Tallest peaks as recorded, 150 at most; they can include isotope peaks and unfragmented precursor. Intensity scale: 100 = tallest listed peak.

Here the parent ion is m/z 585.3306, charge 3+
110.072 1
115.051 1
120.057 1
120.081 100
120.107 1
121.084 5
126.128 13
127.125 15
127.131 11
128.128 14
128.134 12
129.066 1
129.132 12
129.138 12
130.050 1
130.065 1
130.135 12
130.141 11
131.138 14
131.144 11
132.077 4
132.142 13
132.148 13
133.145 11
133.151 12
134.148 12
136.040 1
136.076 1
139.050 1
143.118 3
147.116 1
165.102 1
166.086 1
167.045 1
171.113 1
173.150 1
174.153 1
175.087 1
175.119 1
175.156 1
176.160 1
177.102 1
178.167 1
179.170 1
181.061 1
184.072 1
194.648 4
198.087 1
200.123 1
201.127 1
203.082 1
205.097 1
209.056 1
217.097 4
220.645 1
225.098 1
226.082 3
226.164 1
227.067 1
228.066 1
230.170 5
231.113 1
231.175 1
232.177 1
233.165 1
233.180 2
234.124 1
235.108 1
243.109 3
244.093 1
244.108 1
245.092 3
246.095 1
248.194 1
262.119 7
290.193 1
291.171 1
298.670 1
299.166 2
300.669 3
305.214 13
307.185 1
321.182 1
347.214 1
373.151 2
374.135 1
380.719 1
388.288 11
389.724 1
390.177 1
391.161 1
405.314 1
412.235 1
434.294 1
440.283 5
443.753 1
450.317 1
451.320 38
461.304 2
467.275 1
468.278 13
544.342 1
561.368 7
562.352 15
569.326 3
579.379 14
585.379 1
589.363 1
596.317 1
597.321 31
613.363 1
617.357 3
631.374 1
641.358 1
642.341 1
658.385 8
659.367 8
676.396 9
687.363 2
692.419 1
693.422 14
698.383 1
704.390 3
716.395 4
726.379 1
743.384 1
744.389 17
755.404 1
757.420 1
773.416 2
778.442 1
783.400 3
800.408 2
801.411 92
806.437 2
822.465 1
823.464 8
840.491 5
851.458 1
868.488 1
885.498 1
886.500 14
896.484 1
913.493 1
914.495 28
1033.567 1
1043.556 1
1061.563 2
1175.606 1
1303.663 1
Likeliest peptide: (tmtpro)-YEFGIFNQK(tmtpro)
Est. probability: 0.99
Not ruled out: none in contention
Formula: C71[13C]14H126N14[15N]4O21; Calculated monoisotopic mass: 1752.9696 Da; Precursor error: +0.2 ppm; Intensity explained: 86%; Backbone bonds with an ion: 8 of 8; Measured neutral mass: 1752.970 Da; Order not fixed by the main ion series: none
Peak identities: {"120.081": "Imm-F", "801.411": "b4", "451.320": "y1", "597.321": "b2", "914.495": "b5", "744.389": "b3", "562.352": "y2-NH3", "127.125": "tag reporter", "693.422": "y3", "886.500": "a5", "131.138": "tag reporter", "579.379": "y2", "128.128": "tag reporter", "468.278": "b1", "132.142": "tag reporter", "132.148": "tag reporter", "305.214": "cleaved tag", "126.128": "tag reporter", "134.148": "tag reporter", "128.134": "tag reporter", "129.138": "tag reporter", "129.132": "tag reporter", "133.151": "tag reporter", "130.135": "tag reporter", "127.131": "tag reporter", "133.145": "tag reporter", "130.141": "tag reporter", "131.144": "tag reporter", "676.396": "y3-NH3", "823.464": "y4-NH3", "262.119": "FN internal", "561.368": "y2-H2O", "840.491": "y4", "440.283": "a1", "121.084": "Imm-F isotope", "716.395": "a3", "569.326": "a2", "783.400": "b4-H2O", "243.109": "NQ internal", "143.118": "GI-CO internal", "1061.563": "b6", "773.416": "a4", "234.124": "FN-CO internal", "290.193": "y2++", "896.484": "b5-H2O", "226.164": "y1++", "347.214": "y3++", "1033.567": "a6", "390.177": "FNQ internal", "1175.606": "b7", "205.097": "FG internal", "1043.556": "b6-H2O", "136.076": "Imm-Y", "412.235": "y4-NH3++", "434.294": "y1-NH3", "171.113": "GI internal", "726.379": "b3-H2O", "177.102": "FG-CO internal", "1303.663": "b8"}

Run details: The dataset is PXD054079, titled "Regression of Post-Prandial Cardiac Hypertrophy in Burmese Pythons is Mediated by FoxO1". Species sampled: Python bivittatus. Experimental condition: material: heart ventricle tissue; mixed: pooled feeding timepoints (TMT multiplex). Proteins were subjected to digestion with trypsin. Which instrument? Q Exactive HF-X. These are deconvoluted peaks, so an ion of higher charge, the precursor included, can appear at its 1+ m/z.